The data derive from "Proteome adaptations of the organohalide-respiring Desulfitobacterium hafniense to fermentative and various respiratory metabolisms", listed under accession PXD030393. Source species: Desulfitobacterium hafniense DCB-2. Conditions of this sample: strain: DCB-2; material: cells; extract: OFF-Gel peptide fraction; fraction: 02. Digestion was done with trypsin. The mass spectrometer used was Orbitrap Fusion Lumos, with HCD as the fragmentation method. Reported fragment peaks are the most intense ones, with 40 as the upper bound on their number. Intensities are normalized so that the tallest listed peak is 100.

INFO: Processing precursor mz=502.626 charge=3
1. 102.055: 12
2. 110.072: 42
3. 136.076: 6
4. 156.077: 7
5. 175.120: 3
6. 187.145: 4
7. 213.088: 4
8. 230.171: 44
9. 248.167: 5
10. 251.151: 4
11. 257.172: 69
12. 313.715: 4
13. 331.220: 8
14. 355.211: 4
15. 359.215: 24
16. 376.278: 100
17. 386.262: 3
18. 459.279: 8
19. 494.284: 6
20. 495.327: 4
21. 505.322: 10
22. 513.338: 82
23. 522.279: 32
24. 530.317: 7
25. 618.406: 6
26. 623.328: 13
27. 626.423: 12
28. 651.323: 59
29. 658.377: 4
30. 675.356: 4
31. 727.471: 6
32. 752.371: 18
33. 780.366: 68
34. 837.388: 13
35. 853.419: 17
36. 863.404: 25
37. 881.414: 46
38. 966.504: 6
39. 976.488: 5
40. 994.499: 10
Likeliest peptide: (+229.16)-TQAQTELEK(+229.16)
Probability correct: 99%
Share of listed intensity explained: 25%
Bonds covered: 7 of 8
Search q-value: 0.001
Protein's organism: Desulfitobacterium hafniense
Neutral mass: 1504.856 Da
Peak assignments: y1 +K(+229.16) = 376.278 | y2 +E = 505.322 | y3 +L = 618.406 | b1 +(+229.16)-T = 331.220 | b2 +Q = 459.279 | b3 +A = 530.317 | b4 +Q = 658.377 | E immonium = 102.055 | intact tag = 230.171